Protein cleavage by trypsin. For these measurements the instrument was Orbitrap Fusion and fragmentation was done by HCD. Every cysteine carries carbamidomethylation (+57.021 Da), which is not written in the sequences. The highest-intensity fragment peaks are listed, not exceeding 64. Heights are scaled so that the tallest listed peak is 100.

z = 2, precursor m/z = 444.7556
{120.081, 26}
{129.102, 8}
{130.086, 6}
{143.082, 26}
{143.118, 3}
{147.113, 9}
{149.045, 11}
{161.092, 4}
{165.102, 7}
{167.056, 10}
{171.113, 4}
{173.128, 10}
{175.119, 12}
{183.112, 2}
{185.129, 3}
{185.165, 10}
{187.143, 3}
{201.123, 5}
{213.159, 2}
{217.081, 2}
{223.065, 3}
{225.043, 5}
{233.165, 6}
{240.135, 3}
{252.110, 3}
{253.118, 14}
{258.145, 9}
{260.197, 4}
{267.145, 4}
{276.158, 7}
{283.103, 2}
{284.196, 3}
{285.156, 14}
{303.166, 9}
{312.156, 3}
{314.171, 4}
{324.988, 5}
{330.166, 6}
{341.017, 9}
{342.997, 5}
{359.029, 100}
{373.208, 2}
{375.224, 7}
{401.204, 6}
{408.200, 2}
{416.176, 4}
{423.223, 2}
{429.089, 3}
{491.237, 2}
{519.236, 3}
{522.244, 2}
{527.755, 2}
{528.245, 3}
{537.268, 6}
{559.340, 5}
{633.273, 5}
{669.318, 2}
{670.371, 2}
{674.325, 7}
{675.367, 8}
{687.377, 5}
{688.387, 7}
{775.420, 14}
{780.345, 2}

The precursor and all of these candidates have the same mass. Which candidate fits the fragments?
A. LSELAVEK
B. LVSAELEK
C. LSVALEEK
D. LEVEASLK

The answer is LSELAVEK, option A. b and y ions that find a matching peak: 8 for A, 4 for B, 5 for C and 3 for D.

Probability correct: 0.99
Assigned peaks: y1-H2O 129.102; y1-NH3 130.086; y1 147.113; a2 173.128; b2-H2O 183.112; b2 201.123; y2-H2O 258.145; y2 276.158; b3-H2O 312.156; b3 330.166; y3 375.224; y5 559.340; y6-H2O 670.371; y6 688.387; y7 775.420